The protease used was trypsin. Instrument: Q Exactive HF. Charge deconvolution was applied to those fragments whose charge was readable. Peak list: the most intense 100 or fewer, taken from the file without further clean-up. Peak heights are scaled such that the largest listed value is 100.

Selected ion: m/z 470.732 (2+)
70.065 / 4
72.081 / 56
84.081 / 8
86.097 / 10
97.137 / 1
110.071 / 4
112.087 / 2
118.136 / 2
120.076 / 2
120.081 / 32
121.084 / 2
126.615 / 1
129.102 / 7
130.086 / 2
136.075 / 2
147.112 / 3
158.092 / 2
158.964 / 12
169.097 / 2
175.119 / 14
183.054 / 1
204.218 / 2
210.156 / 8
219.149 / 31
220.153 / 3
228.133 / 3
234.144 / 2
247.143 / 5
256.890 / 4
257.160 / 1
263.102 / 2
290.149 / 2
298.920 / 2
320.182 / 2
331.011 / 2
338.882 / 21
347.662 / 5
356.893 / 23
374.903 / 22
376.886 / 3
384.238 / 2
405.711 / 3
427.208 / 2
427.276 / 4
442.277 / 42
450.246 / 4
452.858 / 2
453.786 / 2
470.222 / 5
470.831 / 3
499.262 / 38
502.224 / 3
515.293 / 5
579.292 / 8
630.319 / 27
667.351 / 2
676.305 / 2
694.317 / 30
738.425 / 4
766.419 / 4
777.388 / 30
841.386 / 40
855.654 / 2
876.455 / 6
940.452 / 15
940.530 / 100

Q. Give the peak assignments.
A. y1+ +K (147.112) | y3+ +M[Oxidation]R (450.246) | y4+ +E (579.292) | y4++ (290.149) | y5+ +D (694.317) | y5++ (347.662) | y6+ +F (841.386) | b2+ +VF (247.143) | y1-H2O+ (129.102) | y1-NH3+ (130.086) | y4-CH4SO+ (515.293) | y5-CH4SO+ (630.319) | y5-H2O+ (676.305) | y6-CH4SO+ (777.388) | a2+ (219.149) | parent+ (940.452) | imm. V (72.081) | imm. K-NH3 (84.081) | imm. R-NH3 (112.087) | imm. F (120.081) | imm. F 13C (121.084) | a2+ 13C (220.153)

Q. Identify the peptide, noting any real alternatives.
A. VFDEM[Oxidation]RK
Match confidence: 0.99

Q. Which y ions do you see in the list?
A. y1, y3, y4, y5 and y6.